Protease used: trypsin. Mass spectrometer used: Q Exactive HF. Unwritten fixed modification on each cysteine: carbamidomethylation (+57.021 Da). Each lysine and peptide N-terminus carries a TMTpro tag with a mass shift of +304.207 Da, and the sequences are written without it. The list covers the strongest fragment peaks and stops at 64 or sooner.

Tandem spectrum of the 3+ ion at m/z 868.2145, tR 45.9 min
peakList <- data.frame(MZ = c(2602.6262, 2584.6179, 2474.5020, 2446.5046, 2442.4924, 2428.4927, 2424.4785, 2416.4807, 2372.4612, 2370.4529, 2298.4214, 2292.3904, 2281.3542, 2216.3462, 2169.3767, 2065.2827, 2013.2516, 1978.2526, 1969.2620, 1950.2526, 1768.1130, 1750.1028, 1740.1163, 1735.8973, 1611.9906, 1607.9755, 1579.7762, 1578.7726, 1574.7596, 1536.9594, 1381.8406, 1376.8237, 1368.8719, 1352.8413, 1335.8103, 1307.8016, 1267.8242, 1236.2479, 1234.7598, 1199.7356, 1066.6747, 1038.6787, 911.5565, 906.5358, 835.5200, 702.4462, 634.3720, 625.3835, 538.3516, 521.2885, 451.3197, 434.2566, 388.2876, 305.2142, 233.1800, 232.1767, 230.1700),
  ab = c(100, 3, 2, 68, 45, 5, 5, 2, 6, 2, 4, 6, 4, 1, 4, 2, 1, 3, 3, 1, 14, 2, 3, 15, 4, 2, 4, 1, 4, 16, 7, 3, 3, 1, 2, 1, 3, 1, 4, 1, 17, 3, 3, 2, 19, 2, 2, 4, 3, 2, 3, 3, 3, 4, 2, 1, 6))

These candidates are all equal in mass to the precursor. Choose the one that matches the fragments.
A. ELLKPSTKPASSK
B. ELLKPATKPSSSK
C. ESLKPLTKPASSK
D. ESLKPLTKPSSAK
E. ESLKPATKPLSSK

Answer: E
Matched b and y ions per candidate: 7 for A, 7 for B, 12 for C, 8 for D and 18 for E.

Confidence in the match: 0.99
What each peak is:
whole tag: 305.2142
b1: 434.2566
y1: 451.3197
b2: 521.2885
y2: 538.3516
y3: 625.3835
b3: 634.3720
int(KPAT): 702.4462
y5: 835.5200
a4: 1038.6787
b4: 1066.6747
b6: 1234.7598
y6: 1267.8242
b7: 1335.8103
y7: 1368.8719
y9: 1536.9594
a8: 1740.1163
b8-H2O: 1750.1028
b8: 1768.1130
a10: 1950.2526
y10: 1969.2620
b10: 1978.2526
b11: 2065.2827
y12: 2169.3767
parent: 2602.6262